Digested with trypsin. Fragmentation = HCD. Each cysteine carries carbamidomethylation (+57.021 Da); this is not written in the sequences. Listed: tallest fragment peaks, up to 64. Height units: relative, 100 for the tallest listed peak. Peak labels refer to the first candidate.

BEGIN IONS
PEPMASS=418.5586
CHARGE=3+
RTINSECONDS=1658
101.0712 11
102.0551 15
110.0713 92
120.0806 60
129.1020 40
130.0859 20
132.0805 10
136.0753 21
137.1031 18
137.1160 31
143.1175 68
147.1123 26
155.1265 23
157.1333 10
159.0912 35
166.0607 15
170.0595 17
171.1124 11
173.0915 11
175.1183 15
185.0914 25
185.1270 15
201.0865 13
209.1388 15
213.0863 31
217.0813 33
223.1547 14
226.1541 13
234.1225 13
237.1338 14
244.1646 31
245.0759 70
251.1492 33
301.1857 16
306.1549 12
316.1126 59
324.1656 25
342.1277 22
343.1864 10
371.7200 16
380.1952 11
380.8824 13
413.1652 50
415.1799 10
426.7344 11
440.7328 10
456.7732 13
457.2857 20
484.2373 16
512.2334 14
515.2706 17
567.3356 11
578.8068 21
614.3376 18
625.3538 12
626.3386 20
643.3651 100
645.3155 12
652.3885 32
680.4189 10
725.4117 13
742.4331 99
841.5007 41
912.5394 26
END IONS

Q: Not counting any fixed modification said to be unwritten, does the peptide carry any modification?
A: Negative.

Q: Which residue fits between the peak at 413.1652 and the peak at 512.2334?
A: The gap comes to 99.0682. The residue that fits is valine (V), residue mass 99.0684.

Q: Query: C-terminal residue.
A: Residue: lysine (K).

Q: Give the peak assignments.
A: y1 +K at 147.1123 | y2 +P at 244.1646 | y3 +G at 301.1857 | y4 +R at 457.2857 | y5 +W at 643.3651 | y6 +V at 742.4331 | y6++ at 371.7200 | y7 +V at 841.5007 | y8 +A at 912.5394 | y8++ at 456.7732 | y10++ +DE at 578.8068 | b2 +PD at 213.0863 | b3 +E at 342.1277 | b4 +A at 413.1652 | b5 +V at 512.2334 | y1-H2O at 129.1020 | y1-NH3 at 130.0859 | y2-H2O at 226.1541 | y5-NH3 at 626.3386 | y6-NH3 at 725.4117 | a2 at 185.0914 | a5 at 484.2373 | int(DEA) at 316.1126 | int(DEAV) at 415.1799 | imm E at 102.0551 | imm W at 159.0912

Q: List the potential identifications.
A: PDEAVVWRGPK - 0.99

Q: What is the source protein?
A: Cytosolic Fe-S cluster assembly factor NUBP2 (NUBP2, Q9Y5Y2), residues 99 to 109.